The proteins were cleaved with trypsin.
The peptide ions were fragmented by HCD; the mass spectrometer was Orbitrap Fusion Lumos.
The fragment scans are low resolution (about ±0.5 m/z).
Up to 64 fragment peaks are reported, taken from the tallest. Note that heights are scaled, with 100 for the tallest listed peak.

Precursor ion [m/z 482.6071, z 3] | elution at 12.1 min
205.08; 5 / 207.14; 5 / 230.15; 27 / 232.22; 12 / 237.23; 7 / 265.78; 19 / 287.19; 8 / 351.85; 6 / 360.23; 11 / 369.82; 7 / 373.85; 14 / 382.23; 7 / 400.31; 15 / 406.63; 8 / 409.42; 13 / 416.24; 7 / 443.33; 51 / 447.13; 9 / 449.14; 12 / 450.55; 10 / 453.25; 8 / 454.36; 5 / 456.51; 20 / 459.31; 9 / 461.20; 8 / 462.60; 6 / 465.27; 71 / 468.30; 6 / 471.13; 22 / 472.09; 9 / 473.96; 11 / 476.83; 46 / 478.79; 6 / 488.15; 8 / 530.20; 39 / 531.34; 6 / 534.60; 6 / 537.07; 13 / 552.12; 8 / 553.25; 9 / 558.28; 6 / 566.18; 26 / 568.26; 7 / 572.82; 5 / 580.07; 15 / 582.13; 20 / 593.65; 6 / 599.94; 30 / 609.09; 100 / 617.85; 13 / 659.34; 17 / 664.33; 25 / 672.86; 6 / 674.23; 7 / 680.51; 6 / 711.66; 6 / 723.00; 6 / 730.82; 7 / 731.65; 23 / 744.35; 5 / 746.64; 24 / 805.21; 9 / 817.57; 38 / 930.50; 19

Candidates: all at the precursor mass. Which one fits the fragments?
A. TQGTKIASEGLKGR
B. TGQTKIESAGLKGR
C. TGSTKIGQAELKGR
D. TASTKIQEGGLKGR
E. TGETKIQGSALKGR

Select A (TQGTKIASEGLKGR). Per candidate, the matched b and y ions number 16 for A, 11 for B, 4 for C, 9 for D and 6 for E.

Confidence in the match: near certain
Assigned peaks: b2 (230.15); y2 (232.22); y4^2+ (237.23); y5^2+ (265.78); b3 (287.19); y3 (360.23); y7^2+ (373.85); y8^2+ (409.42); y13^3+ (449.14); parent-H2O^3+ (476.83); y5 or y10^2+ (530.20); y12^2+ (609.09); y6 (659.34); y13^2+ (672.86); y8 (817.57); y9 (930.50)